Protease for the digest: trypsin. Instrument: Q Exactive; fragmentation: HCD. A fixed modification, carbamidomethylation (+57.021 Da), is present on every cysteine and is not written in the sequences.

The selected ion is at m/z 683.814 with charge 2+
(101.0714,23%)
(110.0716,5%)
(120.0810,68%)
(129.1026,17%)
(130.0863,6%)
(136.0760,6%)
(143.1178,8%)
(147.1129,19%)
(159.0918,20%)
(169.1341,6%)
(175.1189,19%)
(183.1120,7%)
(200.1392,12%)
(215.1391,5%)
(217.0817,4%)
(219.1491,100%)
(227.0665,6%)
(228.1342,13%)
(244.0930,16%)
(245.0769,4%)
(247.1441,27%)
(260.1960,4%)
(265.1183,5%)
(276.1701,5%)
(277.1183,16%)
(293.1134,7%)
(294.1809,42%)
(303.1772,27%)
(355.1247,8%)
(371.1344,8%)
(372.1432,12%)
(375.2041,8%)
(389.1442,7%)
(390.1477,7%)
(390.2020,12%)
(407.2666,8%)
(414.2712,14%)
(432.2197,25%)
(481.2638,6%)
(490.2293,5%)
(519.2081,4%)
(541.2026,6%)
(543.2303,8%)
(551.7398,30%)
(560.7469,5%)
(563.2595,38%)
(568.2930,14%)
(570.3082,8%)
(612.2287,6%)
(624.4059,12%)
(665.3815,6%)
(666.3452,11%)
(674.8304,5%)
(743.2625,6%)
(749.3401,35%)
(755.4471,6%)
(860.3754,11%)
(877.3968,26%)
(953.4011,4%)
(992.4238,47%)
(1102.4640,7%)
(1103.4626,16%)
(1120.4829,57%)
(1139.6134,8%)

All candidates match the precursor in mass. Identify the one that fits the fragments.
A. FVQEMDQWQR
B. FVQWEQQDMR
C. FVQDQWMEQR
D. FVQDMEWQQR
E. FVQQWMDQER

Best fit: C
The b and y ions that match come to 7 for A, 6 for B, 12 for C, 9 for D and 7 for E.

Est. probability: 0.99
Marked peaks:
175.1189 y1
303.1772 y2
432.2197 y3
563.2595 y4
749.3401 y5
877.3968 y6
992.4238 y7
1120.4829 y8
560.7469 y8²⁺
247.1441 b2
375.2041 b3
490.2293 b4
860.3754 y6-NH3
1102.4640 y8-H2O
1103.4626 y8-NH3
551.7398 y8-H2O²⁺
219.1491 a2
200.1392 internal VQ-CO
228.1342 internal VQ
244.0930 internal QD
101.0714 Imm-Q
120.0810 Imm-F
159.0918 Imm-W